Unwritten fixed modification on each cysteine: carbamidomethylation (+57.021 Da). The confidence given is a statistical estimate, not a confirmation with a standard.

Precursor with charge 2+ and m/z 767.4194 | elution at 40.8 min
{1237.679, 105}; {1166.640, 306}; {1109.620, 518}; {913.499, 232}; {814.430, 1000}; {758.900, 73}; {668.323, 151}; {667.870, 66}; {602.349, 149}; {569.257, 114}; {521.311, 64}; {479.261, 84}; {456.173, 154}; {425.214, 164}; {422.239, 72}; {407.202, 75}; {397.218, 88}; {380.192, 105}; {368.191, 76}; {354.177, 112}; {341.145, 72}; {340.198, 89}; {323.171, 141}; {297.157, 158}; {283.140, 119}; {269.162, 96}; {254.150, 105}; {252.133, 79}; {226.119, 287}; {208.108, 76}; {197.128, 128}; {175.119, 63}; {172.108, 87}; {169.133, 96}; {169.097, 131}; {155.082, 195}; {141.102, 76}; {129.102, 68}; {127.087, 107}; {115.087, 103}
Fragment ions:
ion	m/z
a2	115.09
int GP-CO	127.09
y1-H2O	129.10
int PA-CO	141.10
int GP	155.08
int PA	169.10
int PV-CO	169.13
a3	172.11
int PV	197.13
int AGP	226.12
int GPV	254.15
a4	269.16
int GPAG	283.14
b4	297.16
int PAGP	323.17
a5	340.20
int PDQ	341.15
b5	368.19
a6	397.22
b6-H2O	407.20
int PAGPV	422.24
b6	425.21
int PDQD	456.17
int PAGPVV	521.31
int PDQDL	569.26
y5	602.35
y13++	667.87
int PDQDLV	668.32
precursor-NH3++	758.90
y7	814.43
y8	913.50
y10	1109.62
y11	1166.64
y12	1237.68
Call: AAGPAGPVVPDQDLVK
Posterior probability: 90%
Close rivals: nothing close
Modifications: none; Monoisotopic mass: 1532.8199 Da; Intensity explained: 91%; Backbone bonds with an ion: 7 of 15; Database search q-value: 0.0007; Taxon: Streptomyces peucetius

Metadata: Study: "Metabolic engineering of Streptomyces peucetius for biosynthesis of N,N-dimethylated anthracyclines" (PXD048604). Sampled organism(s): Streptomyces peucetius subsp. caesius. Proteins were subjected to digestion with trypsin. Measured on Q Exactive HF (HCD).